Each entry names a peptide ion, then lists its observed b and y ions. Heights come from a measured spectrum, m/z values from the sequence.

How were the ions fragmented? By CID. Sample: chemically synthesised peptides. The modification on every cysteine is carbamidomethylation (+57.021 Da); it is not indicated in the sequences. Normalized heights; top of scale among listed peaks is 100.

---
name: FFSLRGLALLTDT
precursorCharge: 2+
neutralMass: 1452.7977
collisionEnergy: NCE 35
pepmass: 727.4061
mz: [235.092, 295.144, 336.140, 382.176, 449.224, 536.822, 559.840, 562.308, 580.338, 610.364, 633.345, 651.361, 653.872, 667.877, 708.383, 803.451, 821.467, 892.504, 959.552, 1005.588, 1072.636, 1118.672, 1159.668, 1219.720]
intensity: [4, 3, 15, 2, 27, 1, 24, 18, 3, 16, 13, 13, 2, 60, 2, 5, 43, 59, 4, 100, 4, 89, 11, 23]
label: ["y2", "b2", "y3", "b3", "y4", "y10^2", "b10^2", "y5", "y11^2", "b11^2", "y6", "b5", "y12^2", "b12^2", "b6", "y8", "b7", "b8", "y9", "b9", "y10", "b10", "y11", "b11"]

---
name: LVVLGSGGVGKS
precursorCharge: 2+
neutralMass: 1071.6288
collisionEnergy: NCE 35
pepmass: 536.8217
mz: [213.160, 234.145, 291.166, 312.228, 381.211, 390.235, 425.312, 430.745, 447.256, 480.280, 482.334, 484.300, 504.278, 569.366, 591.310, 626.387, 648.331, 683.409, 761.415, 782.477, 839.499, 860.484, 959.552, 967.594]
intensity: [41, 4, 15, 50, 3, 3, 44, 26, 11, 2, 39, 57, 26, 18, 15, 6, 100, 7, 53, 40, 23, 89, 1, 12]
label: ["b2", "y2", "y3", "b3", "y9^2", "y4", "b4", "y10^2", "y5", "y11^2", "b5", "b11^2", "y6", "b6", "y7", "b7", "y8", "b8", "y9", "b9", "b10", "y10", "y11", "b11"]

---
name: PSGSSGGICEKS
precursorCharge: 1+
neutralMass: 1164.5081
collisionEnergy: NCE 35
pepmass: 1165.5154
mz: [473.199, 523.218, 636.302, 643.305, 693.324, 750.345, 803.335, 837.377, 924.409, 932.378, 981.431, 1060.473, 1068.463]
intensity: [1, 9, 3, 10, 4, 9, 6, 9, 7, 24, 22, 100, 10]
label: ["b6", "y4", "y5", "b8", "y6", "y7", "b9", "y8", "y9", "b10", "y10", "b11", "y11"]

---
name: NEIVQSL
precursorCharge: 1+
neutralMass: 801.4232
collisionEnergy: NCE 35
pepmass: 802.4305
mz: [244.093, 347.193, 357.177, 446.261, 456.245, 559.345, 584.304, 671.336, 688.388]
intensity: [8, 19, 63, 25, 55, 13, 43, 100, 2]
label: ["b2", "y3", "b3", "y4", "b4", "y5", "b5", "b6", "y6"]

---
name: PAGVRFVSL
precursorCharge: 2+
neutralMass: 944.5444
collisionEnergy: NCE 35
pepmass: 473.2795
mz: [169.097, 219.134, 226.119, 314.682, 318.202, 325.187, 364.216, 389.235, 407.732, 424.753, 465.271, 481.288, 621.372, 628.357, 720.440, 727.425, 777.462, 814.457, 848.499]
intensity: [21, 39, 7, 9, 1, 9, 50, 2, 66, 2, 15, 5, 23, 8, 6, 71, 100, 20, 35]
label: ["b2", "y2", "b3", "b6^2", "y3", "b4", "b7^2", "y7^2", "b8^2", "y8^2", "y4", "b5", "y5", "b6", "y6", "b7", "y7", "b8", "y8"]

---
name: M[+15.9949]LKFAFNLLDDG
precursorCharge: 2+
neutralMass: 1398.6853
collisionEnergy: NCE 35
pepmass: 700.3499
mz: [261.127, 306.093, 389.222, 419.177, 434.723, 491.265, 532.261, 536.290, 547.807, 570.290, 605.320, 607.327, 626.832, 646.304, 662.834, 754.396, 793.373, 864.410, 868.439, 981.523, 1011.478, 1094.607, 1139.573, 1209.634]
intensity: [3, 8, 4, 13, 9, 64, 9, 5, 24, 1, 76, 17, 3, 12, 100, 20, 7, 3, 21, 48, 5, 32, 4, 4]
label: ["b2", "y3", "b3", "y4", "b7^2", "b8^2", "y5", "b4", "b9^2", "y10^2", "b10^2", "b5", "y11^2", "y6", "b11^2", "b6", "y7", "y8", "b7", "b8", "y9", "b9", "y10", "b10"]

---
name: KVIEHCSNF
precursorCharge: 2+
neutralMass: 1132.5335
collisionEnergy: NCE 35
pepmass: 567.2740
mz: [166.086, 228.171, 235.652, 280.129, 304.182, 332.629, 341.255, 367.161, 384.197, 397.150, 427.713, 453.692, 470.297, 484.735, 503.227, 527.192, 607.356, 664.251, 767.387, 793.293, 854.419, 906.377, 968.462, 1005.446]
intensity: [6, 8, 8, 19, 8, 6, 27, 8, 12, 4, 15, 25, 42, 100, 23, 58, 83, 75, 69, 42, 46, 65, 10, 46]
label: ["y1", "b2", "b4^2", "y2", "b5^2", "y5^2", "b3", "y3", "b6^2", "y6^2", "b7^2", "y7^2", "b4", "b8^2", "y8^2", "y4", "b5", "y5", "b6", "y6", "b7", "y7", "b8", "y8"]

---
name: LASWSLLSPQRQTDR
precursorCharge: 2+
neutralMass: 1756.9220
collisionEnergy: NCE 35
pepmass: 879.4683
mz: [290.146, 391.194, 450.736, 458.240, 494.252, 519.252, 545.272, 550.794, 607.336, 620.346, 650.852, 658.356, 675.353, 684.375, 743.892, 771.440, 787.408, 792.412, 822.926, 858.472, 900.465, 987.497, 1083.583, 1100.581, 1239.684, 1300.697, 1367.743, 1468.791, 1486.776, 1583.818]
intensity: [2, 3, 3, 2, 5, 8, 2, 4, 6, 2, 4, 8, 2, 2, 9, 5, 16, 9, 12, 26, 4, 3, 36, 2, 10, 1, 3, 3, 4, 100]
label: ["y2", "y3", "y7^2", "b4", "y8^2", "y4", "b5", "y9^2", "y10^2", "b11^2", "y11^2", "b6", "y5", "b12^2", "y12^2", "b7", "y13^2", "b14^2", "y14^2", "b8", "y7", "y8", "b10", "y9", "b11", "y11", "b12", "b13", "y12", "b14"]

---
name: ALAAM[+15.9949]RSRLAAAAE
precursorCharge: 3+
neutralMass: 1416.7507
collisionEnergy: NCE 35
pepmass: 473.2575
mz: [148.060, 185.128, 219.098, 529.300, 564.819, 581.803, 600.338, 617.322, 635.856]
intensity: [8, 1, 6, 5, 6, 2, 33, 14, 100]
label: ["y1", "b2", "y2", "b10^2", "b11^2", "y11^2", "b12^2", "y12^2", "b13^2"]

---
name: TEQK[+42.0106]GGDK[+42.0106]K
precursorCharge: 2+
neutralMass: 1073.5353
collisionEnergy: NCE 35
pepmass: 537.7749
mz: [231.098, 317.218, 359.156, 379.669, 422.730, 432.245, 464.722, 487.251, 489.267, 529.262, 546.288, 586.283, 643.305, 716.394, 758.332, 844.452, 928.437]
intensity: [8, 24, 5, 1, 30, 3, 3, 4, 11, 100, 34, 3, 3, 23, 13, 23, 7]
label: ["b2", "y2", "b3", "b7^2", "y7^2", "y3", "b8^2", "y8^2", "y4", "b4", "y5", "b5", "b6", "y6", "b7", "y7", "b8"]

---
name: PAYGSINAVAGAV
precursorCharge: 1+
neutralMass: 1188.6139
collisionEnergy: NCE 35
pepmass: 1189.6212
mz: [389.182, 476.214, 589.298, 601.330, 703.341, 714.414, 774.378, 801.446, 858.468, 873.446, 944.484, 1001.505, 1021.531, 1072.542, 1092.568]
intensity: [3, 4, 7, 3, 10, 2, 25, 2, 4, 52, 51, 22, 12, 100, 1]
label: ["b4", "b5", "b6", "y7", "b7", "y8", "b8", "y9", "y10", "b9", "b10", "b11", "y11", "b12", "y12"]

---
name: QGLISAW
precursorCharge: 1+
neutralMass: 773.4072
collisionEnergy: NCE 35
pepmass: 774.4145
mz: [276.134, 299.171, 363.166, 412.255, 476.250, 499.287, 570.325, 589.334, 646.356]
intensity: [5, 25, 11, 32, 20, 20, 100, 5, 3]
label: ["y2", "b3", "y3", "b4", "y4", "b5", "b6", "y5", "y6"]

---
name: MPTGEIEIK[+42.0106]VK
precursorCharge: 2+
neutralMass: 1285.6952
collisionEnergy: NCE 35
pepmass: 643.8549
mz: [229.101, 246.181, 330.148, 386.252, 387.170, 416.287, 479.284, 516.212, 521.268, 529.371, 529.808, 570.802, 578.335, 629.296, 658.413, 758.339, 771.497, 871.423, 900.540, 957.562, 1041.529, 1058.609, 1140.597, 1155.662]
intensity: [3, 3, 7, 1, 2, 14, 1, 9, 34, 23, 5, 1, 100, 12, 24, 6, 32, 4, 9, 30, 7, 31, 9, 12]
label: ["b2", "y2", "b3", "y6^2", "b4", "y3", "y8^2", "b5", "b9^2", "y4", "y9^2", "b10^2", "y10^2", "b6", "y5", "b7", "y6", "b8", "y7", "y8", "b9", "y9", "b10", "y10"]